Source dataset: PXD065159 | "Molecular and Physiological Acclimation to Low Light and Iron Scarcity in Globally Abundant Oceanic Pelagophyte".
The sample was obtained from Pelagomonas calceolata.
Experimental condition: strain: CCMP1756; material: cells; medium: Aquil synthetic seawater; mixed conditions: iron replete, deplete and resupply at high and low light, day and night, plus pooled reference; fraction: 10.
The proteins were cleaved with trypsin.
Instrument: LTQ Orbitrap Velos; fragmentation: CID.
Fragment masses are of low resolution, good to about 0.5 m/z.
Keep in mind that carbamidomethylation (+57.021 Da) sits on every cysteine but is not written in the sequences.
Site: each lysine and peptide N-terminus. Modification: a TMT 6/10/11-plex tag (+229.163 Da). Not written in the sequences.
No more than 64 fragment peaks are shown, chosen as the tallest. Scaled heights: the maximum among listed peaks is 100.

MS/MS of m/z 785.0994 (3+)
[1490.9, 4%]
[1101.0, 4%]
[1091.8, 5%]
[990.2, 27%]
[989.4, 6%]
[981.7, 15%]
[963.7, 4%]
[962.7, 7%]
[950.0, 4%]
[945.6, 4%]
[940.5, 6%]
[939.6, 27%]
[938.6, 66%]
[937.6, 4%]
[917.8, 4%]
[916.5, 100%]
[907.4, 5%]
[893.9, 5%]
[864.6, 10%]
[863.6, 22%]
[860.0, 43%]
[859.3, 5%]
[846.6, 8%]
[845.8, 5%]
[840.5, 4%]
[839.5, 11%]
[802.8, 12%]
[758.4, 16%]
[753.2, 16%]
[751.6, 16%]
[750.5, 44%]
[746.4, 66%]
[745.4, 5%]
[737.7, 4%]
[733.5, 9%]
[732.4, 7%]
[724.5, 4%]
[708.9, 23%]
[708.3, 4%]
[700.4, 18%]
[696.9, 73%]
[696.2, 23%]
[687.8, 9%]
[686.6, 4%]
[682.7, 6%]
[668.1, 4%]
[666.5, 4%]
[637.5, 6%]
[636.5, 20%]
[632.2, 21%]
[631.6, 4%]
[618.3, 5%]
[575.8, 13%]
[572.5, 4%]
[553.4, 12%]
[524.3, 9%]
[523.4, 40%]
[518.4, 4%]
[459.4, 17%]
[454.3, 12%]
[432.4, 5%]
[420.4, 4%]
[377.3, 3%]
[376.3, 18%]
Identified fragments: 376.3 is y1 +K | 523.4 is y2 +M[Oxidation] | 636.5 is y3 +L | 750.5 is y4 +N | 863.6 is y5 +L | 432.4 is y5 2+ | 962.7 is y6 +V | 1091.8 is y7 +E | 758.4 is y11 2+ | 724.5 is b4 | 839.5 is b5 +D | 420.4 is b5 2+ | 938.6 is b6 +V | 518.4 is b7 2+ +P | 632.2 is b9 2+ +NL | 696.2 is b10 2+ +E | 1490.9 is b11 +V | 746.4 is b11 2+ | 802.8 is b12 2+ +L | 733.5 is y4-NH3 | 846.6 is y5-NH3 | 945.6 is y6-NH3 | 454.3 is a2 | 377.3 is y1 isotope | 524.3 is y2 isotope | 637.5 is y3 isotope | 751.6 is y4 isotope | 840.5 is b5 isotope | 864.6 is y5 isotope | 939.6 is b6 isotope | 963.7 is y6 isotope
Best match: HDEIDVPNLEVLNLM[Oxidation]K
Match probability: 99%
Error: -0.0 ppm
Matched intensity: 52%
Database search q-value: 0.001
Species: Pelagomonas calceolata
Measured neutral mass: 2352.276 Da
Order taken from the database: H1-I4, N8-L9